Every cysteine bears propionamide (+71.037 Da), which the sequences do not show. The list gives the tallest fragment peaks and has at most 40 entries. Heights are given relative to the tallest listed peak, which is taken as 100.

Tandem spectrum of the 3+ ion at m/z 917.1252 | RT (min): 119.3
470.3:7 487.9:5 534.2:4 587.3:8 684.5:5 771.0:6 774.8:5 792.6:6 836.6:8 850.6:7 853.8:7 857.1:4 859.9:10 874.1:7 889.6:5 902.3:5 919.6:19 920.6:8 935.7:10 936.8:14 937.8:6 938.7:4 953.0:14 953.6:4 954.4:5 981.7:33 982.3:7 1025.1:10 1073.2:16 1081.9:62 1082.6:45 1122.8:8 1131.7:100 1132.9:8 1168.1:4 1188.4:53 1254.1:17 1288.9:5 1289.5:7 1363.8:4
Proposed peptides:
#1 TAAMLVNSGSAYSQGLADAFKATFEAK	0.90
Mods: none
Precursor error: +4.0 ppm
Cleavages seen: 8 of 26
Neutral mass: 2748.354 Da
Interpreted peaks: b5-H2O 470.3; b6 587.3; y25^3 859.9; y16^2 874.1; y18^2 953.0; y19^2 981.7; y20^2 1025.1; y21-H2O^2 1073.2; y21^2 1081.9; y22-H2O^2 1122.8; y22^2 1131.7; y23^2 1188.4; y25^2 1289.5

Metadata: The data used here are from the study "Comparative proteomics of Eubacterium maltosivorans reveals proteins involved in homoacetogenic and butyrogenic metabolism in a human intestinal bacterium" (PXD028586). organism=Eubacterium maltosivorans. Experimental condition: material: cells; time: late exponential phase. Digestion enzyme: trypsin. The instrument in this experiment was LTQ Orbitrap; ions were fragmented by CID. Fragments were measured at unit resolution, so match them within 0.5 m/z.